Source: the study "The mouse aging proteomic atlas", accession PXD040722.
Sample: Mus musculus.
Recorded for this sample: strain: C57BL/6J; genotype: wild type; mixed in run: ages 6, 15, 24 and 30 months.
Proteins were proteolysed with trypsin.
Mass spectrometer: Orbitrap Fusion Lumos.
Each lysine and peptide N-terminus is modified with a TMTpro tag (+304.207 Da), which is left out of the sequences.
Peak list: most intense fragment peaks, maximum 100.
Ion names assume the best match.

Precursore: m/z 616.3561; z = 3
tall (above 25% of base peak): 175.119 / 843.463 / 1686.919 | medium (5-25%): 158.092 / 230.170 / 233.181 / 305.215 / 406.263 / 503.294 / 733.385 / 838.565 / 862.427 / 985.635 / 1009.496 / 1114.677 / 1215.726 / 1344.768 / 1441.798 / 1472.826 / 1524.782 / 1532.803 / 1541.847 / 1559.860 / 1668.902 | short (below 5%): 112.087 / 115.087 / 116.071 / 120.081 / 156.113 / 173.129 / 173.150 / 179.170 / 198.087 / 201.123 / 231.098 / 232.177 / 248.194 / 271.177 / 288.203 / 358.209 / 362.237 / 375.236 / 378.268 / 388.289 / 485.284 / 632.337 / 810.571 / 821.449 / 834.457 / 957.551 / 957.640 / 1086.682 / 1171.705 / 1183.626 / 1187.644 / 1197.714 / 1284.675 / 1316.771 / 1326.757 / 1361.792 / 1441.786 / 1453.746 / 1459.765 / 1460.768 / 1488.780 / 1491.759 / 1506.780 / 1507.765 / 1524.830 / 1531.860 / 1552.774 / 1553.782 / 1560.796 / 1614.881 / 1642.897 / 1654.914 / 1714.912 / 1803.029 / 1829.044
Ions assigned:
mz,ion
175.119,y1
503.294,y4
733.385,y6
1344.768,b6
1114.677,b4
1472.826,b7
1559.860,b8
1009.496,y8
1215.726,b5
1541.847,b8-H2O
838.565,b2
406.263,b1
862.427,y7
305.215,cleaved tag
158.092,y1-NH3
1441.798,y9
985.635,b3
288.203,y2
375.236,y3
1197.714,b5-H2O
632.337,y5
271.177,y2-NH3
1316.771,a6
173.129,int SL-CO
358.209,y3-NH3
201.123,int SL
1086.682,a4
485.284,y4-H2O
957.640,a3
1326.757,b6-H2O
231.098,int ET
810.571,a2
1531.860,a8
378.268,a1
120.081,imm(F)
112.087,imm(R-NH3)
Match: TKFETEQSLR
Reliability: 0.99
PTMs: only the fixed ones; Chemical formula: C69[13C]14H137N17[15N]4O25; Share of listed intensity explained: 45%; Bond coverage: 9 of 9; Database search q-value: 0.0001; Organism: Mus musculus; Order not shown by the fragments: none